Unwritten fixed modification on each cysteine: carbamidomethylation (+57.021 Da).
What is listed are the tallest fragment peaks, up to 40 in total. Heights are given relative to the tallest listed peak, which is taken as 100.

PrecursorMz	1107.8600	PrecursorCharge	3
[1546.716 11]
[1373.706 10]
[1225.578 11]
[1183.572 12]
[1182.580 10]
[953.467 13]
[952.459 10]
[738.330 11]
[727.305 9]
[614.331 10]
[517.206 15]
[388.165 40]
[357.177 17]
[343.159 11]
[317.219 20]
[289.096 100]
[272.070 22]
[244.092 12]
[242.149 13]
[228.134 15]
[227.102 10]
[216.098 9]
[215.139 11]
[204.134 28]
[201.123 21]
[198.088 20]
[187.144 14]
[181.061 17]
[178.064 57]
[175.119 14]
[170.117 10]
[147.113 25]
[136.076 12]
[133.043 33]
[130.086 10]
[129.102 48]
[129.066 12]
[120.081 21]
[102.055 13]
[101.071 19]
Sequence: CQVENLQSLQDEAESSEGSWEKLQEVIGK as its M+1 isotope (confidence 0.55) / something else (confidence 0.45)
Measured neutral mass: 3320.558 Da (M+1 peak)
Ion assignments: 101.071 = imm Q; 102.055 = imm E; 129.102 = y1-H2O; 130.086 = y1-NH3; 133.043 = a1; 147.113 = y1; 198.088 = internal-QS-H2O; 201.123 = internal-SL; 204.134 = y2; 216.098 = internal-QS; 228.134 = internal-QV; 242.149 = internal-LQ; 244.092 = internal-EN; 272.070 = b2-NH3; 289.096 = b2; 317.219 = y3; 343.159 = internal-VEN; 357.177 = internal-QVE; 388.165 = b3; 517.206 = b4; 727.305 = b6-NH3

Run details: Species of origin: Homo sapiens. Recorded for this sample: material: peripheral blood mononuclear cells; treatment: inflammatory stimulation; extract: nuclear proteins; method: Q Exactive LC-MS/MS. The digesting enzyme was trypsin. Fragment ions were generated by HCD.